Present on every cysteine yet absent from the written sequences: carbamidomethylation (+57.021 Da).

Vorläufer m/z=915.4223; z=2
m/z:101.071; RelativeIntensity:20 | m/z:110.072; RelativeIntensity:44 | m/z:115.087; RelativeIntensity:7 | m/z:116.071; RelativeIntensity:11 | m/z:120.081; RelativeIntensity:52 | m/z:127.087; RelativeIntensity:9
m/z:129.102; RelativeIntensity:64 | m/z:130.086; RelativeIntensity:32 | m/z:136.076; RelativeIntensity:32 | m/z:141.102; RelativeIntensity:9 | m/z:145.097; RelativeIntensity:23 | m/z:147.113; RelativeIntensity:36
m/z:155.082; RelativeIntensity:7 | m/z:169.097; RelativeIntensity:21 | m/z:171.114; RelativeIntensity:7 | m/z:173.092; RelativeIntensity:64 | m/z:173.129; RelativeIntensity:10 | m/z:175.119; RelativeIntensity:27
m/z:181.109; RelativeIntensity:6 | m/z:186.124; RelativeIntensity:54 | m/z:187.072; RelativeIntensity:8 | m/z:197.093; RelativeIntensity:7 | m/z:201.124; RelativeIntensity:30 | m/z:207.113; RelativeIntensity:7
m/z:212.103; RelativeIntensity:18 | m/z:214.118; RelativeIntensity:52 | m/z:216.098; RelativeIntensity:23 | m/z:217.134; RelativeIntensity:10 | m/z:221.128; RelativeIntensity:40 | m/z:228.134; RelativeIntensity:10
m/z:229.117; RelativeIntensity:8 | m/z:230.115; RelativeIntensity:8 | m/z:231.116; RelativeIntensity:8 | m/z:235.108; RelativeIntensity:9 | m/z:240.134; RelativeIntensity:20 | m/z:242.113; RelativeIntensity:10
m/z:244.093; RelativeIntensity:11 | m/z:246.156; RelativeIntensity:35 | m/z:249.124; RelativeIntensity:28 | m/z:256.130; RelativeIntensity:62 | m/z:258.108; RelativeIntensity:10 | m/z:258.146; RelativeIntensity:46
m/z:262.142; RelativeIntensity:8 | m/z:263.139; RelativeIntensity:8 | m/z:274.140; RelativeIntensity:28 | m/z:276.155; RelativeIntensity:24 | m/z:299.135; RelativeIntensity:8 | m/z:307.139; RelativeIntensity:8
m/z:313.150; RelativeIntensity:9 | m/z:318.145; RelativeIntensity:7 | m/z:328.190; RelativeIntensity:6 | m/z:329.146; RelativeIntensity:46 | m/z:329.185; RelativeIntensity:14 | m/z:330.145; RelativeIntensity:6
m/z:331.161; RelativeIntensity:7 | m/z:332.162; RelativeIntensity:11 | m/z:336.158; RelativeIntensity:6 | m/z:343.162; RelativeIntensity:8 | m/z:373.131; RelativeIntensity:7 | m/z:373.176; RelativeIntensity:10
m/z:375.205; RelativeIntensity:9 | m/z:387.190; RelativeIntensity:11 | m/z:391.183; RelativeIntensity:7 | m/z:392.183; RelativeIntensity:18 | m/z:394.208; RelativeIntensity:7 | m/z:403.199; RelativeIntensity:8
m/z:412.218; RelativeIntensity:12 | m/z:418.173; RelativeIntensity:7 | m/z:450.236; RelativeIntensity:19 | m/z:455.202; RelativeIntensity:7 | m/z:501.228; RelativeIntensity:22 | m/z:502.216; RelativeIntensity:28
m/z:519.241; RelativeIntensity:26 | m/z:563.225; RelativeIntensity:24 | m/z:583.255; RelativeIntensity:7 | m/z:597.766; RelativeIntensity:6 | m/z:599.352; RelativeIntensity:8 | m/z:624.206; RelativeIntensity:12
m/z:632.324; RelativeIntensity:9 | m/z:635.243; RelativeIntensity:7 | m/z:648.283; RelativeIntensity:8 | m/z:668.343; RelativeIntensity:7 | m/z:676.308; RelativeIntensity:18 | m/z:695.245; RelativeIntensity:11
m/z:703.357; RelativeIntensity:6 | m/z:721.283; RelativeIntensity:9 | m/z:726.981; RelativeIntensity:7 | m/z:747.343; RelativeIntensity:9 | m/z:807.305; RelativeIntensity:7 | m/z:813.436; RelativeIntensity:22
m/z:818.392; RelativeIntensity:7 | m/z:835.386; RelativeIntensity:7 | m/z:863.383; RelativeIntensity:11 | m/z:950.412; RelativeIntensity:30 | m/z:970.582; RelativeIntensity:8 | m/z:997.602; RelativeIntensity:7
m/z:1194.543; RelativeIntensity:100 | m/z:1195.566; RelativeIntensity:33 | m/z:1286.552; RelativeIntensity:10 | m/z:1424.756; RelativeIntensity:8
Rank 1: TATFSQPFSCAIQEDK
Match probability: 0.99
Molecular formula: C79H120N20O28S
Cleavages seen: 11 of 15
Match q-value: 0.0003
Protein: Acetyl-coenzyme A transporter 1 (NCU09101, Q7SFP9)
Protein positions: 514-529
Precursor neutral mass: 1828.830 Da
Identified fragments:
  101.071 immonium Q
  120.081 immonium F
  129.102 y1-18
  130.086 y1-17
  145.097 a2
  147.113 y1
  155.082 b2-18
  173.092 b2
  256.130 b3-18
  262.142 y2
  274.140 b3
  313.150 SQP internal
  318.145 TFS-18 internal
  332.162 PFS internal
  336.158 TFS internal
  373.176 y3-18
  391.183 y3
  403.199 b4-18
  501.228 y4-18
  502.216 y4-17
  519.241 y4
  563.225 PFSCA internal
  597.766 y10^2
  632.324 y5
  676.308 PFSCAI internal
  703.357 y6
  863.383 y7
  950.412 y8
  1194.543 y10

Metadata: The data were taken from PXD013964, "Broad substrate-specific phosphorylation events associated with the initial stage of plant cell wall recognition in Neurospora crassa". Taxon: Neurospora crassa. Sample conditions: strain: FGSC 2489; genotype: wild type; medium: Vogel's salts, pre-grown on 2% sucrose; treatment: D-galacturonic acid + L-rhamnose; dose: 1 mM each; time: 2 minute. Proteolysis was carried out with trypsin. Acquisition instrument: Q Exactive.